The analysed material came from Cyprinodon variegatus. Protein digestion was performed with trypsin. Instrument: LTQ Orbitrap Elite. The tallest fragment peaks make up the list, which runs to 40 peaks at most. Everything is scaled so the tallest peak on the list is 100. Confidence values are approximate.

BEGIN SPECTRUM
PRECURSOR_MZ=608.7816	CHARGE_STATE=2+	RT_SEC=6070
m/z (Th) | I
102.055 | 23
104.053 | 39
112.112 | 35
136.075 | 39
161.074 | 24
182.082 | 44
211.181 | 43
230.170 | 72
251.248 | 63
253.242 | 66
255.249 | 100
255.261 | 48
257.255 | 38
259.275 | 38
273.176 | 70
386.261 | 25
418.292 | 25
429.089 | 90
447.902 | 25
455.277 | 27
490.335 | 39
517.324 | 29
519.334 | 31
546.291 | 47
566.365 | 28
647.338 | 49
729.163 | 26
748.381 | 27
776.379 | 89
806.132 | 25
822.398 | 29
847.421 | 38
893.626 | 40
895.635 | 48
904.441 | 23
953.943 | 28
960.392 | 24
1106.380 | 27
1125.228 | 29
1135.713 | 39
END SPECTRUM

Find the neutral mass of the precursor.
Computed: 1215.549 Da. Method: (m/z − 1.00728) × 2.

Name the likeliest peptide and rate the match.
(+229.16)-GVC(+57.02)TEAGMY
Probability correct: 99%

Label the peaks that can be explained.
776.379  b(5)+
230.170  intact tag
647.338  b(4)+
546.291  b(3)+
182.082  y(1)+
136.075  imm(Y)
104.053  imm(M)
847.421  b(6)+
386.261  b(2)+
102.055  imm(E)
904.441  b(7)+